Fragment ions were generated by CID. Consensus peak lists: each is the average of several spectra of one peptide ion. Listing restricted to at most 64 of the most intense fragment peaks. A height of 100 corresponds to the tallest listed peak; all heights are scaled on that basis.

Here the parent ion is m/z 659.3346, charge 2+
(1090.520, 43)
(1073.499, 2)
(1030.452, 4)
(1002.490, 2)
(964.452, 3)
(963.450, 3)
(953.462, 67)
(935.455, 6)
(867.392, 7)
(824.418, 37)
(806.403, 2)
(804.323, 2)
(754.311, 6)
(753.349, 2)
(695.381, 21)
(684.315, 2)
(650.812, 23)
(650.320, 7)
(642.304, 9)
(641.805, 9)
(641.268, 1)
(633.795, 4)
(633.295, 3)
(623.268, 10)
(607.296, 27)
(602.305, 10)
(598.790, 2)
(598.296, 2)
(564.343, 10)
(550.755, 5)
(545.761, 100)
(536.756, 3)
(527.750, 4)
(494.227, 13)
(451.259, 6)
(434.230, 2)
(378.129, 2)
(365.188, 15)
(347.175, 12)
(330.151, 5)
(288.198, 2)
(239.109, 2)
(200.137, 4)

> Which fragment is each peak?
288.198: y2
451.259: y3
564.343: y4
695.381: y5
824.418: y6
953.462: y7
1090.520: y8
545.761: y8++
602.305: y9++
365.188: b3
494.227: b4
623.268: b5
754.311: b6
867.392: b7
1030.452: b8
434.230: y3-NH3
806.403: y6-H2O
935.455: y7-H2O
1073.499: y8-NH3
536.756: y8-H2O++
347.175: b3-H2O
200.137: a2
650.320: prec-H2O++
650.812: prec-NH3++

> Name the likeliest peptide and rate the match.
#1 NIHEEMLYLR (0.99)

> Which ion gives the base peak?
m/z 545.761 is assigned as y8++, that is, the last 8 residues (HEEMLYLR), charge 2+.

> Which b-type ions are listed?
b3, b4, b5, b6, b7 and b8.